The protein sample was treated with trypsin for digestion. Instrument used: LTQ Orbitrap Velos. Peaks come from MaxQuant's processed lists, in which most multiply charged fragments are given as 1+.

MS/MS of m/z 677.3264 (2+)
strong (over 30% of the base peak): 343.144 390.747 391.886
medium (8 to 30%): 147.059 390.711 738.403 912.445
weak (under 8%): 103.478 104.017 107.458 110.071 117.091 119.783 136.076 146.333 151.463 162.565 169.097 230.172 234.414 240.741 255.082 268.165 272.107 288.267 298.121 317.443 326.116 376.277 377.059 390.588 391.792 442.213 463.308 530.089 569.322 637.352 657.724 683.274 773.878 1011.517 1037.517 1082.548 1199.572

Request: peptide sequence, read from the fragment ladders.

With a charge of 2+, the precursor at m/z 677.3264 amounts to 1352.638 Da as a neutral molecule.

y series, read from the C-terminus, starting from water plus a proton (19.018):
y1 376.277: +357.259 = K(+229.16)
y2 463.308: +87.031 = S
y3 637.352: +174.044 = C(+71.04)
y4 738.403: +101.051 = T
y5 912.445: +174.042 = C(+71.04)
y6 1011.517: +99.072 = V
y7 1082.548: +71.031 = A
From the final y ion to the full peptide (MH+): 271.10 = perhaps C(+71.04) + P (order unknown)

b series, read from the N-terminus, starting from a proton (1.007):
b2 272.107: +271.100 = perhaps C(+71.04) + P (order unknown)
b3 343.144: +71.037 = A
b4 442.213: +99.069 = V

Reading, N- to C-terminus: [gap 271.100]AVC[Propionamide]TC[Propionamide]SK[TMT6plex] (unresolved stretches are given as masses).

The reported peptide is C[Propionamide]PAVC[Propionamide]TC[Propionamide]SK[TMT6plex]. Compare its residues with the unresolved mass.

C[Propionamide]P weighs 271.099, for the gap of 271.100.
Its calculated mass is 1352.645 Da, and the precursor gives 1352.638.

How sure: highly likely
Annotated peaks:
m/z 343.144: b3
m/z 912.445: y5
m/z 738.403: y4
m/z 147.059: a1
m/z 637.352: y3
m/z 272.107: b2
m/z 376.277: y1
m/z 463.308: y2
m/z 1011.517: y6
m/z 230.172: cleaved tag
m/z 442.213: b4
m/z 268.165: int. PAV
m/z 1082.548: y7